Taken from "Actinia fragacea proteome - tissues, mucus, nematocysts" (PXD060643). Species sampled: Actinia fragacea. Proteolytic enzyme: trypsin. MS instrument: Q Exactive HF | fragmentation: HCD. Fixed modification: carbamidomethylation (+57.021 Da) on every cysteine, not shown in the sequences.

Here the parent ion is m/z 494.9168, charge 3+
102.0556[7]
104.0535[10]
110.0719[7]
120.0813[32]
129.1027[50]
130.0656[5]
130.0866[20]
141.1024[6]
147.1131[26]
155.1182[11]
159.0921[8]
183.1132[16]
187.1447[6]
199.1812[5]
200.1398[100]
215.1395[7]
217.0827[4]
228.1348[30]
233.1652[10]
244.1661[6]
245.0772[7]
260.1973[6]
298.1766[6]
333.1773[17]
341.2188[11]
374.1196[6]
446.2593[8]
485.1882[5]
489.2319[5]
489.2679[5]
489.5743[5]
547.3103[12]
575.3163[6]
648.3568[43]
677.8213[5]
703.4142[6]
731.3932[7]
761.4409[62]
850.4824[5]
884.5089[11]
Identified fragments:
ion	m/z
E immonium	102.0556
M immonium	104.0535
F immonium	120.0813
y(1)-H2O	129.1027
y(1)-NH3	130.0866
y(1)	147.1131
W immonium	159.0921
y(2)	260.1973
internal-DEE	374.1196
b(4)-NH3	485.1882
y(4)	575.3163
y(10)++	677.8213
y(5)	703.4142
y(6)	850.4824
Peptide matches: {"KDEEMFKEWLK": "99%"}
Modified residues: none; Chemical formula: C68H103N15O20S; Theoretical neutral mass: 1481.7225 Da; Share of listed intensity explained: 32%; Observed mass: 1481.729 Da; Order not fixed by the main ion series: D2-M5, E8-W9
Probably co-isolated: NLLTTLGEK, charge 2, m/z 494.79; its peaks: b(2) 228.1348, y(3) 333.1773, b(3) 341.2188, y(4) 446.2593, y(5) 547.3103, y(6) 648.3568, y(7) 761.4409